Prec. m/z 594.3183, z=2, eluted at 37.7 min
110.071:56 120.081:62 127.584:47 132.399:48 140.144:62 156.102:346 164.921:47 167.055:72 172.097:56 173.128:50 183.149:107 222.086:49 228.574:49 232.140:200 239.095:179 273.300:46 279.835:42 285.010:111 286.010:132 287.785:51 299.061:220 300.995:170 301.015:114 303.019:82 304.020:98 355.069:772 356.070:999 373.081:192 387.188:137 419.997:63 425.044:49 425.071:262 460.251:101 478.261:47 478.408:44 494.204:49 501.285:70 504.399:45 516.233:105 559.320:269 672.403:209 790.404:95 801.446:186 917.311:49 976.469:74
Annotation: y2 = 232.140; y4 = 460.251; y5 = 559.320; y6 = 672.403; y7 = 801.446; y8^2+ = 501.285; b3 = 387.188; b4 = 516.233
Suggested sequence: ADK(lac)EIVIDGR
P(correct): 90%
Elemental formula: C50H86N14O19
Error: +2.3 ppm
Explained intensity: 20%
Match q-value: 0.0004
Stretches of unproven order: A1-D2, I7-D8, G9-R10

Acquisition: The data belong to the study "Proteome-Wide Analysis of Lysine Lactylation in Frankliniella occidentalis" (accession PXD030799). Material from Frankliniella sp. BIOUG14947-G11 was analysed. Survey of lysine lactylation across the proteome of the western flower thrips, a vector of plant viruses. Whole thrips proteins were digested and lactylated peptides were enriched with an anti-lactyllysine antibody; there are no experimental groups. Sample details: material: whole insect; extract: anti-lactyllysine immunoaffinity enrichment. Peptides were produced with trypsin as the protease. These are HCD spectra acquired on Q Exactive HF.